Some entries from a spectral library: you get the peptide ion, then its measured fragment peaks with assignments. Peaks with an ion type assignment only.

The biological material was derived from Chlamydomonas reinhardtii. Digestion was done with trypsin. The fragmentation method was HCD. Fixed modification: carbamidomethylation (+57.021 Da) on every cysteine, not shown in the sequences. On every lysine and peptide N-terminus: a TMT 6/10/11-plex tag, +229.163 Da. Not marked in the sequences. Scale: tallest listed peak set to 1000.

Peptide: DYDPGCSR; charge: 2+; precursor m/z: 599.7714
112.087 , 23 R-NH3 immonium;
133.042 , 25 C(cam) immonium;
155.081 , 19 internal PG;
158.092 , 74 y1-NH3;
175.118 , 152 y1;
230.169 , 159 whole tag;
248.069 , 19 internal CS;
262.151 , 23 y2;
315.111 , 80 internal PGC;
345.196 , 151 b1;
480.264 , 31 a2;
508.258 , 71 b2;
559.228 , 91 y5-NH3;
576.254 , 1000 y5;
623.285 , 661 b3;
777.360 , 38 b5;
854.343 , 19 y7
Match confidence: 0.99